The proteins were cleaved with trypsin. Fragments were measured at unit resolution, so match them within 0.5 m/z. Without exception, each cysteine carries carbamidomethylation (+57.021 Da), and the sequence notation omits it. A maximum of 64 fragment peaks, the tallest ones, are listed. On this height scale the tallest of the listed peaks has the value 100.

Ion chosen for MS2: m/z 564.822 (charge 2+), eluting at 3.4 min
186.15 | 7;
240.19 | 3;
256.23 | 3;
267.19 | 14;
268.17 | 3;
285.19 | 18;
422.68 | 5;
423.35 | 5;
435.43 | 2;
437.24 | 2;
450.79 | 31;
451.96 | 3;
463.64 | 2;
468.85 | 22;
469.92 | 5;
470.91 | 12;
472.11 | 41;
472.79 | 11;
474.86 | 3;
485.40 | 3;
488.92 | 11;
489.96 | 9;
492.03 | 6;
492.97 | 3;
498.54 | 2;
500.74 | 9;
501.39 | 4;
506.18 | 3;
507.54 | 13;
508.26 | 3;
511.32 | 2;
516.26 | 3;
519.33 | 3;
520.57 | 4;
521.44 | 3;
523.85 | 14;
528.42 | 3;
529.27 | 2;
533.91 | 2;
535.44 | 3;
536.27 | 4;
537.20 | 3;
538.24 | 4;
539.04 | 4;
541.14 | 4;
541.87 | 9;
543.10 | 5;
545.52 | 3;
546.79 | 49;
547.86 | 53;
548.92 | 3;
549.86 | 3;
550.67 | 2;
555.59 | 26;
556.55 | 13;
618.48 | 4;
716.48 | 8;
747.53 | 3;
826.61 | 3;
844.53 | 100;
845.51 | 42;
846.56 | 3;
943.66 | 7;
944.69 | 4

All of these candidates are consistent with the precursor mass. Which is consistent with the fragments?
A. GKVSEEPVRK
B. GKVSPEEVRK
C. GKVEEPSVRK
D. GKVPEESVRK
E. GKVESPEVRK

Answer: D
How many b and y ions match? 10 for A, 10 for B, 11 for C, 14 for D and 10 for E.

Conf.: 99%
Peak assignments: 618.48 = y5 | 747.53 = y6 +E | 844.53 = y7 +P | 943.66 = y8 +V | 472.11 = y8(2+) | 186.15 = b2 +GK | 285.19 = b3 +V | 511.32 = b5 +PE | 267.19 = b3-H2O | 845.51 = y7 iso1 | 944.69 = y8 iso1